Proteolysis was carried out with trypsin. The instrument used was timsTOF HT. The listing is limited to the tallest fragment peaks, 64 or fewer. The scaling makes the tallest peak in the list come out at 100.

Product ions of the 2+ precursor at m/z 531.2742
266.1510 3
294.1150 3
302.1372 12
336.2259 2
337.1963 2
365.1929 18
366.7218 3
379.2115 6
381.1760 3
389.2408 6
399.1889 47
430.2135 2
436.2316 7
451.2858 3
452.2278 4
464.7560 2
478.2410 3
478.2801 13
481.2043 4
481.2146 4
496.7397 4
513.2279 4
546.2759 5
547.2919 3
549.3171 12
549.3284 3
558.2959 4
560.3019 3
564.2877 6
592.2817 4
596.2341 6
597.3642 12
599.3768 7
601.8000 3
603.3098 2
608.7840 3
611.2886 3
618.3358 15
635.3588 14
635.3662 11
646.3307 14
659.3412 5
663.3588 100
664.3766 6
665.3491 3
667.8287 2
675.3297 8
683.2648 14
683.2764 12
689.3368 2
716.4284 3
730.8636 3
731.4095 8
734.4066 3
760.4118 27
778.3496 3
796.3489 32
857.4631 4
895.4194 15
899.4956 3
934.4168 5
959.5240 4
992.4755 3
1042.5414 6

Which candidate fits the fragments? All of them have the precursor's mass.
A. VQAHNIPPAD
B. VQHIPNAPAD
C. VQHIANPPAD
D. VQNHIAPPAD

Option C, VQHIANPPAD.

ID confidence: 99%
Matched peaks:
ion	m/z
y3+	302.1372
y4+	399.1889
y5+	513.2279
b3+	365.1929
b4+	478.2801
b5+	549.3171
b6+	663.3588
b7+	760.4118
b8+	857.4631
b9++	464.7560
y4-H2O+	381.1760
b6-NH3+	646.3307
a3+	337.1963
a6+	635.3662
internal PPA	266.1510
internal QHI	379.2115
internal HIAN	436.2316